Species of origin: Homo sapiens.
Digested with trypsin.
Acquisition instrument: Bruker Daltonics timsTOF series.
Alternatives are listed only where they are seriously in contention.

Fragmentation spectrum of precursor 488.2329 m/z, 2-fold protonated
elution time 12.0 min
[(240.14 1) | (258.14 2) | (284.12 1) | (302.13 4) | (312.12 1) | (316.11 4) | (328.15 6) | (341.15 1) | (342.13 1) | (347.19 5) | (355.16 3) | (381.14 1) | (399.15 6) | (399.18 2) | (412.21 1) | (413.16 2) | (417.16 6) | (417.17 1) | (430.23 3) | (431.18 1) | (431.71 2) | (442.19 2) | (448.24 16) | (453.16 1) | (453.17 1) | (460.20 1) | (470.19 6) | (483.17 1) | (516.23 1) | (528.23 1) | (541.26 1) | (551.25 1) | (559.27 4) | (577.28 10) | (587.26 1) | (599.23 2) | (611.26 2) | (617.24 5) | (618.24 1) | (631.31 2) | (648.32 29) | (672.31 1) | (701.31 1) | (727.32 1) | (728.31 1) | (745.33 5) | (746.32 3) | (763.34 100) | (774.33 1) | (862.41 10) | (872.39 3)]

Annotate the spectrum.
347.19 (y3) | 448.24 (y4) | 577.28 (y5) | 648.32 (y6) | 763.34 (y7) | 862.41 (y8) | 431.71 (y8^2) | 328.15 (b3) | 399.18 (b4) | 528.23 (b5) | 258.14 (y2-H2O) | 430.23 (y4-H2O) | 559.27 (y5-H2O) | 745.33 (y7-H2O) | 746.32 (y7-NH3) | 611.26 (b6-H2O) | 284.12 (internal-AET-H2O) | 302.13 (internal-AET) | 417.16 (internal-DAET) | 431.18 (internal-ETAE)

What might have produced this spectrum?
[Acetyl]-AVDAETAEK (prob. 0.90)

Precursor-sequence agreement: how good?
Calculated m/z: 488.2351; error: -4.5 ppm.

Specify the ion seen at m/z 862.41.
The peak at m/z 862.41 comes from y8, that is, the last 8 residues (VDAETAEK), charge 1+.

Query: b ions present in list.
b3, b4 and b5.

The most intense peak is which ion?
What appears at m/z 763.34 is y7, namely the last 7 residues (DAETAEK), charge 1+.